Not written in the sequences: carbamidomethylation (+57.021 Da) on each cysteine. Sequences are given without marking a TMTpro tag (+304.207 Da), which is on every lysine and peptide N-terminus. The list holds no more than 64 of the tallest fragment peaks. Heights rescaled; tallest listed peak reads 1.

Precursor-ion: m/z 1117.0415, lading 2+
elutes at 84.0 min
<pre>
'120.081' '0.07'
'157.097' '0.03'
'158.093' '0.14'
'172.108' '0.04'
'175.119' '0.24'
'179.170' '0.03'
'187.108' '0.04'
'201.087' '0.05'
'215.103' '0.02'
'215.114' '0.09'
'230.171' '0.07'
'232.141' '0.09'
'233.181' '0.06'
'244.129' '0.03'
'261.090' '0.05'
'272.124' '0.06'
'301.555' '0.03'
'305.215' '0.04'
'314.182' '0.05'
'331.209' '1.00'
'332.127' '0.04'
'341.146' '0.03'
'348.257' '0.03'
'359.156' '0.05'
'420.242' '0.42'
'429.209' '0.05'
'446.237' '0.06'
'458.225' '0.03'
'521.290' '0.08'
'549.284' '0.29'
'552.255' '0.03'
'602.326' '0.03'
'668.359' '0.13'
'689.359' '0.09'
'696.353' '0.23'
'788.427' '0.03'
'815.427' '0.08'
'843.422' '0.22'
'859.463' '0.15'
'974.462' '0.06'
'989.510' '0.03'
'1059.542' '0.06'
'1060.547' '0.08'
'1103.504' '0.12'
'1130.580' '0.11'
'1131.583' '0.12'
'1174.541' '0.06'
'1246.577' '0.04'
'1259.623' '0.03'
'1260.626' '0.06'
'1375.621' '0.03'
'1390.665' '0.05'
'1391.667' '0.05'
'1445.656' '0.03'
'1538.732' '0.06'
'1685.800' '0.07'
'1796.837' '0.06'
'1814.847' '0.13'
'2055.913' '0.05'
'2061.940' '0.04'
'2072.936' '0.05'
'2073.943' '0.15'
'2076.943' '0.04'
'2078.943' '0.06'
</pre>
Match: DEFFMEAAEAVSGVDVGR (99%)
Molecular formula: C91[13C]7H150N22[15N]2O33S | Error: -0.4 ppm | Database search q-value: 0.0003 | Source protein: Cadherin-15 (Cdh15, Q75NI5) | Measured neutral mass: 2232.068 Da | Residues whose order the peaks leave open: A8-E9, G13-V14
Peak identities: [(120.081, "immonium F"), (157.097, "int GV"), (158.093, "y1-NH3"), (175.119, "y1"), (187.108, "int VS"), (201.087, "int EA"), (215.103, "int VD"), (215.114, "y2-NH3"), (232.141, "y2"), (244.129, "int VSG"), (261.090, "int ME"), (272.124, "int EAA"), (305.215, "tag ion"), (314.182, "y3-NH3"), (331.209, "y3"), (332.127, "int MEA"), (359.156, "int SGVD"), (420.242, "b1"), (429.209, "y4-NH3"), (446.237, "y4"), (521.290, "a2"), (549.284, "b2"), (602.326, "y6"), (668.359, "a3"), (689.359, "y7"), (696.353, "b3"), (788.427, "y8"), (815.427, "a4"), (843.422, "b4"), (859.463, "y9"), (974.462, "b5"), (1059.542, "y11"), (1103.504, "b6"), (1130.580, "y12"), (1131.583, "y12 iso1"), (1174.541, "b7"), (1259.623, "y13"), (1390.665, "y14"), (1391.667, "y14 iso1"), (1445.656, "b10")]

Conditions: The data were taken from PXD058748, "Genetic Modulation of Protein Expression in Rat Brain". Material from Rattus norvegicus was analysed. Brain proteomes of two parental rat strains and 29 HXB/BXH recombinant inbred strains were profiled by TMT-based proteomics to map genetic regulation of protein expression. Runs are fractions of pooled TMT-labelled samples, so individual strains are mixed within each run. The sample: material: whole brain. Enzyme used for proteolysis: trypsin. Instrument: Orbitrap Fusion; fragmentation: HCD.